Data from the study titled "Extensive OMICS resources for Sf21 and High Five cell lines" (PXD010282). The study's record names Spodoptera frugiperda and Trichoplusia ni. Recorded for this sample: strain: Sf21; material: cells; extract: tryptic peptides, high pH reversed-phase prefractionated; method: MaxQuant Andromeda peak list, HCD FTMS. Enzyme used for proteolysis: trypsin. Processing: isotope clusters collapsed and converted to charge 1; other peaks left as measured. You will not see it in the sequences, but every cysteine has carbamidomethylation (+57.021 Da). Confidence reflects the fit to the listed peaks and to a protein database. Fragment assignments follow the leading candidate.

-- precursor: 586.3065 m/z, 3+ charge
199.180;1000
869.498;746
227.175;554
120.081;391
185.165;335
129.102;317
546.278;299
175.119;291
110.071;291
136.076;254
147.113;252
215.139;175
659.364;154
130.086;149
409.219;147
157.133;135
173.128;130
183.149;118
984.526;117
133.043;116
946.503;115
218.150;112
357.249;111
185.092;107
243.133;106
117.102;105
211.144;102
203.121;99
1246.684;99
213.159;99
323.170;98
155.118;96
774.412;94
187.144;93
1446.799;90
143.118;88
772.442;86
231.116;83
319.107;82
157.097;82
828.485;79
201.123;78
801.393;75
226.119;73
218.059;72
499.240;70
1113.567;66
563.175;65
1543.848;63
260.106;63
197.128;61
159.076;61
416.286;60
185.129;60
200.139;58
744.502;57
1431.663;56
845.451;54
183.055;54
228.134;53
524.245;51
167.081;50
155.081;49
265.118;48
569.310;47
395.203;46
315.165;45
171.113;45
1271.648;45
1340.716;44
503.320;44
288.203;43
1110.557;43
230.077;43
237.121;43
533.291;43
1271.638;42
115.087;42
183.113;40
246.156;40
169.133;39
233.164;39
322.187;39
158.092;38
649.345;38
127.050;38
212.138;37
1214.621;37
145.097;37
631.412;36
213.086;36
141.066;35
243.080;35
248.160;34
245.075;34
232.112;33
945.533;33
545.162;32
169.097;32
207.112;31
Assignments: 199.180 = a(2)+; 869.498 = y(7)+; 227.175 = b(2)+; 120.081 = imm. F; 185.165 = int. LV-CO; 546.278 = y(4)+; 175.119 = y(1)+; 110.071 = imm. H; 659.364 = y(5)+; 409.219 = y(3)+; 183.149 = int. PL-CO; 984.526 = y(8)+; 133.043 = imm. C(cam); 185.092 = int. DP-CO; 211.144 = int. PL; 213.159 = int. LV; 772.442 = y(6)+; 319.107 = int. CGT; 218.059 = int. CG; 1113.567 = y(9)+; 260.106 = int. VC; 159.076 = int. GT; 1431.663 = y(12)+; 1271.638 = y(11)+; 322.187 = y(2)+; 158.092 = y(1)-NH3+; 1214.621 = y(10)+; 213.086 = int. DP; 141.066 = int. GT-H2O; 245.075 = int. ED; 232.112 = int. VC-CO
Call: LLVCGTEDPLLHSFR, probability 99%
Modified residues: only the fixed ones; Formula: C78H125N21O23S; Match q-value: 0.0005; Order taken from the database: none